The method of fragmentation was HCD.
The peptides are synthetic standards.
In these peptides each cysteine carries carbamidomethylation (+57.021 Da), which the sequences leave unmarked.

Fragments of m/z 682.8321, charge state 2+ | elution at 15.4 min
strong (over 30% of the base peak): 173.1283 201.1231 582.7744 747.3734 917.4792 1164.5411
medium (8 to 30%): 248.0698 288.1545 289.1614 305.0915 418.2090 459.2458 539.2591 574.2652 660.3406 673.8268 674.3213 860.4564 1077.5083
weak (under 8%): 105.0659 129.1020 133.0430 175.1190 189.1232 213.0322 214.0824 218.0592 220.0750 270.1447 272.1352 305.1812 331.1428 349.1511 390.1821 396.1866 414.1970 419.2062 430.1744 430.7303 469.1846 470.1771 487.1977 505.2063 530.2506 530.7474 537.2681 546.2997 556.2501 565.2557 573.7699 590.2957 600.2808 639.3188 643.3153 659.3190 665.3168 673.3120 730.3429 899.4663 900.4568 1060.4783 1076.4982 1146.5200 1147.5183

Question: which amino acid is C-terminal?
Arginine [R].

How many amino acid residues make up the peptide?
12 residues.

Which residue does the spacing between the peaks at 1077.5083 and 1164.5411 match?
The match is serine (S): gap 87.0328, residue mass 87.0320.

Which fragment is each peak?
133.0430 is immonium C(cam); 173.1283 is a2; 175.1190 is y1; 201.1231 is b2; 218.0592 is int(CG); 220.0750 is int(SC-CO); 248.0698 is int(SC); 270.1447 is b3-H2O; 272.1352 is y2-NH3; 288.1545 is b3; 289.1614 is y2; 305.0915 is int(SCG); 331.1428 is int(CGL); 430.1744 is b4-H2O; 430.7303 is y7^2; 459.2458 is y8^2; 487.1977 is b5-H2O; 505.2063 is b5; 530.7474 is y9-NH3^2; 539.2591 is y9^2; 546.2997 is y4; 573.7699 is y10-H2O^2; 574.2652 is y10-NH3^2; 582.7744 is y10^2; 600.2808 is b6-H2O; 639.3188 is y11^2; 643.3153 is y5-NH3; 660.3406 is y5; 673.8268 is p-H2O^2; 674.3213 is p-NH3^2; 730.3429 is y6-NH3; 747.3734 is y6; 860.4564 is y7; 899.4663 is y8-H2O; 900.4568 is y8-NH3; 917.4792 is y8; 1060.4783 is y9-NH3; 1076.4982 is b10; 1077.5083 is y9; 1146.5200 is y10-H2O; 1147.5183 is y10-NH3; 1164.5411 is y10

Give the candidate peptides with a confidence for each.
SISCGLSNKENR
Chance of being right: 99%

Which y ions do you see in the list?
y1, y2, y4, y5, y6, y7, y8, y9, y10 and y11.